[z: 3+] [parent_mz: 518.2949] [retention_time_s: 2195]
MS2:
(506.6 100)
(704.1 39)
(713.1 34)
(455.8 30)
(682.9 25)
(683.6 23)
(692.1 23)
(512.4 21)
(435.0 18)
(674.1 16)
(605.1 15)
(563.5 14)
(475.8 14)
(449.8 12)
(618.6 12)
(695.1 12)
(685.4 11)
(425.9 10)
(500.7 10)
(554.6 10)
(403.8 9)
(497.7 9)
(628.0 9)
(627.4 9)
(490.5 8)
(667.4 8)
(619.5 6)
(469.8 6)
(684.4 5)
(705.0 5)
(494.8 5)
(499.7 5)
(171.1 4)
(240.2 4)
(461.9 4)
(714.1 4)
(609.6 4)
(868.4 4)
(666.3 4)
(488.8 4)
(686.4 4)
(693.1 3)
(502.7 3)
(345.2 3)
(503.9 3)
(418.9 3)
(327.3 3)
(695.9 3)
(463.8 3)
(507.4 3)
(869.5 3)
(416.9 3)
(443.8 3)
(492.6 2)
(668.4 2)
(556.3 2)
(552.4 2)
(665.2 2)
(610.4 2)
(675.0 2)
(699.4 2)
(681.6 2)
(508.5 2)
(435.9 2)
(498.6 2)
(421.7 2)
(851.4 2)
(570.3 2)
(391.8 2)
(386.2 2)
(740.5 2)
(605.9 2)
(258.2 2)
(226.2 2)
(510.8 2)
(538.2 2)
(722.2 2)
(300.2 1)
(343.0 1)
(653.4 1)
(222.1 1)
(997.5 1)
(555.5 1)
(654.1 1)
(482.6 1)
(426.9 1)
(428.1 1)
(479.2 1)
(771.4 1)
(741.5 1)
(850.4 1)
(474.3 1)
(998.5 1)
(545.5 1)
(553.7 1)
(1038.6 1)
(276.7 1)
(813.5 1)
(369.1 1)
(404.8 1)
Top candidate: AVEKKEPSGGPKPTK (confidence 0.99)
Formula: C68H117N19O22
Monoisotopic mass: 1551.8621 Da
Cleavages seen: 7 of 14
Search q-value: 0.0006
Residues whose order the peaks leave open: A1-V2, E3-K4, P7-G9, G10-K12, P13-T14
Matched peaks:
- 704.1: b14^2+
- 682.9: y13-18^2+
- 692.1: y13^2+
- 512.4: parent-18^3+
- 435.0: y9^2+
- 605.1: b12^2+
- 563.5: y11^2+
- 618.6: y12-18^2+
- 695.1: b14-18^2+
- 685.4: b6
- 425.9: y9-18^2+
- 554.6: y11-18^2+
- 403.8: b12^3+
- 627.4: y6
- 490.5: y10-18^2+
- 171.1: b2
- 868.4: y9
- 686.4: b6 13C
- 345.2: y3
- 556.3: b5
- 552.4: y5-18

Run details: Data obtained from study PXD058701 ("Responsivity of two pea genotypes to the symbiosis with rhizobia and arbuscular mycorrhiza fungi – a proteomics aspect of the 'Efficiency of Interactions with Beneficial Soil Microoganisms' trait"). Sample from Lathyrus oleraceus. The study compares root proteome responses of a highly symbiotically responsive pea genotype (k-8274) and a low-responsive genotype (k-3358) grown in non-sterile soil. Plants were left uninoculated, given mineral nitrogen, inoculated with rhizobia, or co-inoculated with rhizobia and arbuscular mycorrhizal fungi, and roots were harvested after four weeks. This deposit holds only a subset of runs (control and rhizobia plus AMF). Recorded for this sample: strain: k-3358 (low responsive); material: root; treatment: Rhizobium leguminosarum bv. viciae RCAM 1026 + arbuscular mycorrhizal fungi; time: 4 weeks growth; medium: non-sterile soil. The proteins had been digested by trypsin. Acquired on LTQ Orbitrap with CID. Expect fragment mass errors of up to 0.5 m/z.